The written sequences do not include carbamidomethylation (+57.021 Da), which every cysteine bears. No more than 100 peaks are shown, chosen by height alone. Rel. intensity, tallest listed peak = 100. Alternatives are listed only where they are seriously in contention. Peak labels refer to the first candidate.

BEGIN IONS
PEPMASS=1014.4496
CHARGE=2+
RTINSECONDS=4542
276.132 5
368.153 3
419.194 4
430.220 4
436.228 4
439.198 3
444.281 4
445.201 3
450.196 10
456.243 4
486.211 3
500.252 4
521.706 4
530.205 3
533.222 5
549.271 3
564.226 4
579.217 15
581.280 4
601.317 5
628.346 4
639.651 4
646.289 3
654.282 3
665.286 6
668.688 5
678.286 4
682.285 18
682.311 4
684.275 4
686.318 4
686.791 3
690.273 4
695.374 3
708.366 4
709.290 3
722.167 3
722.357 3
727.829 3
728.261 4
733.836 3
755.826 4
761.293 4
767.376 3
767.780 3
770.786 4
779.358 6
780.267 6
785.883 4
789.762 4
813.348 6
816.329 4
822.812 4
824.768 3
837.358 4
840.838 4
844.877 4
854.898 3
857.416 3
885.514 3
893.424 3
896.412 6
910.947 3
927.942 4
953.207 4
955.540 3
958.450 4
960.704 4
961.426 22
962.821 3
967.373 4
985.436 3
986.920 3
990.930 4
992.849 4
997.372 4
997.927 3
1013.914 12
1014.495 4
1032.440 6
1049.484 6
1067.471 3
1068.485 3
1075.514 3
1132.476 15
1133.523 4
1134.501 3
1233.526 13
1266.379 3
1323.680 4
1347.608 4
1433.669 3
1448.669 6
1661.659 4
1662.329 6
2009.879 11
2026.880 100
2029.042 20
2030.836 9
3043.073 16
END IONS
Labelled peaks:
y7: 961.43
b6: 682.29
y9: 1132.48
y4: 579.22
y10: 1233.53
b4: 450.20
b8: 896.41
y11-NH3++: 665.29
y5: 678.29
y14-H2O++: 844.88
b10: 1067.47
Best match: SSFQMTLTGNPWVCDER (confident)
Modified residues: only the fixed ones
Chemical formula: C86H130N24O29S2
Monoisotopic mass: 2026.8877 Da
Mass error: -1.5 ppm
Backbone bonds with an ion: 7 of 16
Protein match: LRRCT domain-containing protein (A0A8D0CR31)
Precursor neutral mass: 2026.885 Da
Stretches of unproven order: S1-Q4, M5-T6, G9-N10, P11-W12, C14-R17

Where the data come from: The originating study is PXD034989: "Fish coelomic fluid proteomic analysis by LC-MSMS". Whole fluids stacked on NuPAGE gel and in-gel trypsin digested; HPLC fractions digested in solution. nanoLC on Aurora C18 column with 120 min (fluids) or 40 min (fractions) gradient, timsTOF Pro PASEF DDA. The proteins had been digested by trypsin. The spectra were recorded on timsTOF Pro.